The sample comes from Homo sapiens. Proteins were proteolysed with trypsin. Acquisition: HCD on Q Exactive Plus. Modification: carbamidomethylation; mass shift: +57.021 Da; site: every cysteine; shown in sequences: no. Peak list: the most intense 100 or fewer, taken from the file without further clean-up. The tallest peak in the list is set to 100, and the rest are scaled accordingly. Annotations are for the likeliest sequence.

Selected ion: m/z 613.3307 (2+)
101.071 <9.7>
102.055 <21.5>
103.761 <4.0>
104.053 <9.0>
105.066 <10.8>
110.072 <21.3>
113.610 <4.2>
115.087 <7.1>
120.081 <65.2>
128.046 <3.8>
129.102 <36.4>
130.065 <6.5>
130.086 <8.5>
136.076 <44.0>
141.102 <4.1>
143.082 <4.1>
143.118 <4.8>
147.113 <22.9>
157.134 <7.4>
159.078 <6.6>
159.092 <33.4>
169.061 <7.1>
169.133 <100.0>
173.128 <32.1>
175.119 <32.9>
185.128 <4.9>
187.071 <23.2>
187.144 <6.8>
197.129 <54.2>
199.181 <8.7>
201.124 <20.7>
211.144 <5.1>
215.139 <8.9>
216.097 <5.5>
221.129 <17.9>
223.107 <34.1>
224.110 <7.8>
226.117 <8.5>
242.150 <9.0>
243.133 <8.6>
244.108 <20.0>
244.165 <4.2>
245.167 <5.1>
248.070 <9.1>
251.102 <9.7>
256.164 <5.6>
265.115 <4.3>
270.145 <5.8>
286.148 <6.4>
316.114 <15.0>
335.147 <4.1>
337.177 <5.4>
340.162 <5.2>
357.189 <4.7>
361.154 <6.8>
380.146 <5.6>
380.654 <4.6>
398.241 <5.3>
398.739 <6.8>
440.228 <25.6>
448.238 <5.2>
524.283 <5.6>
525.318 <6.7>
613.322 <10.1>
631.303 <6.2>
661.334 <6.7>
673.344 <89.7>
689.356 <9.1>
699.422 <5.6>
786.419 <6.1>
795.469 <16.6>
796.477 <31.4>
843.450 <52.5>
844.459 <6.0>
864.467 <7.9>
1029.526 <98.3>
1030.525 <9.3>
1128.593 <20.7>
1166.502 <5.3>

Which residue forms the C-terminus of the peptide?
It is arginine (R).

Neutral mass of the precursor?
It comes to 1224.647 Da, via (m/z − 1.00728) × 2.

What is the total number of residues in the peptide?
Length: 10 residues.

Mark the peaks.
imm Q (101.071) | imm W (159.092) | a2 (169.133) | y1 (175.119) | b2 (197.129) | int(LP) (211.144) | int(PQ) (226.117) | int(QL) (242.150) | int(WG) (244.108) | y2 (335.147) | y5^2 (337.177) | int(WGL) (357.189) | b4 (440.228) | y3 (448.238) | y5 (673.344) | y6 (786.419) | y7 (843.450) | y7 M+1 (844.459) | y8 (1029.526) | y8 M+1 (1030.525) | y9 (1128.593)

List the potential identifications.
PVWGLPQLCR - 99%

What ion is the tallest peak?
At m/z 169.133 the ion is a2, which denotes the first 2 residues (PV), charge 1+, minus CO.

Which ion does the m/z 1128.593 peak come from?
The signal at m/z 1128.593 corresponds to y9, namely the last 9 residues (VWGLPQLCR), charge 1+.

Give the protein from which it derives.
Matrix metalloproteinase-28 (MMP28, Q9H239), residues 401 to 410.